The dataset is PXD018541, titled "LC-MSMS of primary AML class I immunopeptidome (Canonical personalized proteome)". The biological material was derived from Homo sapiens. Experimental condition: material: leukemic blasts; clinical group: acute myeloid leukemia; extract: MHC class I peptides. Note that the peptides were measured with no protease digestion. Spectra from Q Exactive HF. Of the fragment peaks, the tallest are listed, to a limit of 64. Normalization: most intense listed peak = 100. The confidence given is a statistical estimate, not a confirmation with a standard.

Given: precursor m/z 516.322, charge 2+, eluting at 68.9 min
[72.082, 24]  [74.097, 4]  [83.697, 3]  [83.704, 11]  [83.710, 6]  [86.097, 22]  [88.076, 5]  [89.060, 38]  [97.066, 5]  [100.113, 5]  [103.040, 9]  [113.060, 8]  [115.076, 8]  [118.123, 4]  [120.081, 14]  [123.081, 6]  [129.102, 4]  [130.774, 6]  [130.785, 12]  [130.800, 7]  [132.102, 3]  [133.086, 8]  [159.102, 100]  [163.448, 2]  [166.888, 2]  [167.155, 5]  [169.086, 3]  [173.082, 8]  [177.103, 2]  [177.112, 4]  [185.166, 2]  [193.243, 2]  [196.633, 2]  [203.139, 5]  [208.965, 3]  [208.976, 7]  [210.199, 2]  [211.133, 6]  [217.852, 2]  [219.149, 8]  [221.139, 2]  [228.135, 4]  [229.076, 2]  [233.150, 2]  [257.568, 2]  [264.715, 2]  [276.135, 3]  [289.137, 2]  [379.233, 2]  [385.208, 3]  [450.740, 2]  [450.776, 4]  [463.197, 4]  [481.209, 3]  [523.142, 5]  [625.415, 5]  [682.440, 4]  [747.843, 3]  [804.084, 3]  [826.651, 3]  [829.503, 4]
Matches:
* VQRKLGFAL, 99%
Calculated mass: 1030.6287 Da | Explained intensity: 21% | Backbone bonds with an ion: 5 of 8 | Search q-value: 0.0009
Annotation: 132.102 -> y1, 203.139 -> y2, 228.135 -> b2, 625.415 -> b5, 682.440 -> b6, 829.503 -> b7, 450.776 -> b8++, 276.135 -> int. GFA, 72.082 -> imm. V, 86.097 -> imm. L/I, 120.081 -> imm. F